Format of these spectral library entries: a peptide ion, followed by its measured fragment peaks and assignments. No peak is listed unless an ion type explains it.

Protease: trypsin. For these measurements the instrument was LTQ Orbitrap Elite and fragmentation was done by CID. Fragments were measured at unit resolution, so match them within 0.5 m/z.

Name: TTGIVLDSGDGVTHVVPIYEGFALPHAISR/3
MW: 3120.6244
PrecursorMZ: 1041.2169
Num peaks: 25
680.38 100 y6
681.36 39 y6 13C
786.20 63 y14²⁺
793.50 37 y7
794.48 12 y7 13C
864.57 31 y8
865.56 16 y8 13C
1004.02 17 y18²⁺
1011.48 20 y9
1068.57 30 y10
1069.71 17 y10 13C
1140.06 10 y21²⁺
1165.35 23 b23²⁺
1197.60 39 y11
1198.71 11 y11 13C
1211.99 58 y23²⁺
1269.06 14 y24²⁺
1326.14 88 y25²⁺
1360.66 27 y12
1361.79 16 y12 13C
1375.60 80 y26²⁺
1431.70 16 y27²⁺
1551.85 59 b16
1552.84 39 b16 13C
1570.87 36 y14
Estimated probability: 99%